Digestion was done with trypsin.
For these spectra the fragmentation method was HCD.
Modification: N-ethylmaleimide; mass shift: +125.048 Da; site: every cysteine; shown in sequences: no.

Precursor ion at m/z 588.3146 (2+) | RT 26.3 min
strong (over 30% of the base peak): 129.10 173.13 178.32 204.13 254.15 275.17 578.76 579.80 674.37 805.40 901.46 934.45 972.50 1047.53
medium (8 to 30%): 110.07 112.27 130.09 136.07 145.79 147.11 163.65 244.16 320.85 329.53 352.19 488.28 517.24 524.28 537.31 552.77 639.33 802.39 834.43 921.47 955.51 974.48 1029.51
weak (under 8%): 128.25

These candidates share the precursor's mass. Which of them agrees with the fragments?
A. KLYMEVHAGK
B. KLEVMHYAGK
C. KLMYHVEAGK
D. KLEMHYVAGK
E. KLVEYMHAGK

Select D (KLEMHYVAGK).

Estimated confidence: 0.99
Peak annotations:
129.10 y1-H2O
934.45 y8
579.80 parent-NH3++
1047.53 y9
275.17 y3
972.50 b8
204.13 y2
901.46 b7
805.40 y7
674.37 y6
639.33 b5
147.11 y1
1029.51 b9
524.28 y9++
537.31 y5
136.07 Y immonium
802.39 b6
130.09 y1-NH3
110.07 H immonium